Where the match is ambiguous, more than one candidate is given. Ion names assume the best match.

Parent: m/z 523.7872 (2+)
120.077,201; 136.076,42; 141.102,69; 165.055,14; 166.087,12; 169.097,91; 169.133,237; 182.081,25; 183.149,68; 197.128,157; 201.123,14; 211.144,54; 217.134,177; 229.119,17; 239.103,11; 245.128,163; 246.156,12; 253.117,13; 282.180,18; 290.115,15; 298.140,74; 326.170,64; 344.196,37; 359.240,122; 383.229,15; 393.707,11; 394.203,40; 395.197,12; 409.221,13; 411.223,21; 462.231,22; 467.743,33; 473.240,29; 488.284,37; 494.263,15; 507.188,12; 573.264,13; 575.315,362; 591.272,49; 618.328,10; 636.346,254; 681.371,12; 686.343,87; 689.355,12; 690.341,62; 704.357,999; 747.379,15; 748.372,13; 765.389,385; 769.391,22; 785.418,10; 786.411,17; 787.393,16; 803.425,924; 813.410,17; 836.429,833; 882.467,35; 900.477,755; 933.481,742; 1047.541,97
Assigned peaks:
166.087 y1 +F
253.117 y2 +S
409.221 y3 +R
636.346 y5 +IN
765.389 y6 +E
836.429 y7 +A
933.481 y8 +P
211.144 b2 +LP
282.180 b3 +A
411.223 b4 +E
618.328 y5-H2O
747.379 y6-H2O
748.372 y6-NH3
183.149 a2
383.229 a4
298.140 PAE internal
681.371 PAEINR internal
Matches:
  LPAEINRSF (confident)
Modifications: none
Monoisotopic mass: 1045.5556 Da
Explained intensity: 33%
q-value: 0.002
Protein's organism: Homo sapiens
Measured neutral mass: 1045.560 Da
Stretches of unproven order: I5-N6

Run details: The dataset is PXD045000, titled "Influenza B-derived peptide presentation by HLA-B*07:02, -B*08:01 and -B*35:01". Sample from Homo sapiens. Conditions of this sample: strain: C1R.B*35:01; material: B-lymphoblastoid cells; genotype: transfected with HLA-B*35:01; treatment: uninfected; extract: HLA class I peptides immunopurified with W6/32 antibody; fraction: pool 7. Protease treatment was omitted before the peptides were measured. Acquisition instrument: Q Exactive.